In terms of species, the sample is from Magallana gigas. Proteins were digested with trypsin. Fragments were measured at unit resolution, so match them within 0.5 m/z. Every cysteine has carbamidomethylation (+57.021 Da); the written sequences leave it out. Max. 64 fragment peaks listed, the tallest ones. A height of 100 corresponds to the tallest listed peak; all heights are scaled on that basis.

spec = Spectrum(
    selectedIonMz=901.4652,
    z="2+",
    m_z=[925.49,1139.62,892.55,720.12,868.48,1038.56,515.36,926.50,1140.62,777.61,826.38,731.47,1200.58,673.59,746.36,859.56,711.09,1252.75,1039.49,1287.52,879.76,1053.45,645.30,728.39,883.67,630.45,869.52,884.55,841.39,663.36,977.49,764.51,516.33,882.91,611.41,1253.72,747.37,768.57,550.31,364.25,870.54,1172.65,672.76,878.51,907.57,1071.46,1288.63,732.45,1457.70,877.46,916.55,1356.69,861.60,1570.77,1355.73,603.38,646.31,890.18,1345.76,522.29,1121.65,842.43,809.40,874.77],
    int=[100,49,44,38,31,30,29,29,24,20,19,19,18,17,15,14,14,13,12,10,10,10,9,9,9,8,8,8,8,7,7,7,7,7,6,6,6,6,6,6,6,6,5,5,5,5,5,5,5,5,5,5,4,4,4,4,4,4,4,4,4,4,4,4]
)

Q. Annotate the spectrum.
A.
y5	515.36
y6	630.45
y7	731.47
y8	868.48
y9	925.49
y10	1038.56
y11	1139.62
y12	1252.75
y13++	720.12
y14++	777.61
b3	364.25
b4	550.31
b5	663.36
b6	764.51
b7	877.46
b9	1071.46
b10	1172.65
b11	1287.52
b13	1457.70
b14	1570.77
y9-H2O	907.57
y11-H2O	1121.65
y13-H2O++	711.09
b5-H2O	645.30
b6-H2O	746.36
b7-H2O	859.56
b8-H2O	916.55
b9-H2O	1053.45
a4	522.29
parent-H2O++	892.55
y5 isotope	516.33
y7 isotope	732.45
y8 isotope	869.52
y9 isotope	926.50
y10 isotope	1039.49
y11 isotope	1140.62
y12 isotope	1253.72
b11 isotope	1288.63

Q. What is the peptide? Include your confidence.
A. TFDWLTIGHTDGILGR, firm

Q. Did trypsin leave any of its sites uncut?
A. No missed sites.

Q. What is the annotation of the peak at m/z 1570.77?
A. What appears at m/z 1570.77 is b14, namely the first 14 residues (TFDWLTIGHTDGIL), charge 1+.

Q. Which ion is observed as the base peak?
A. For m/z 925.49, the assignment is y9: the last 9 residues (GHTDGILGR), charge 1+.

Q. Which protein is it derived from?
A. Extracellular superoxide dismutase [Cu-Zn] (CGI_10026148, K1QLW5), residues 150 to 165 (not unique: other genes encoding it, 12).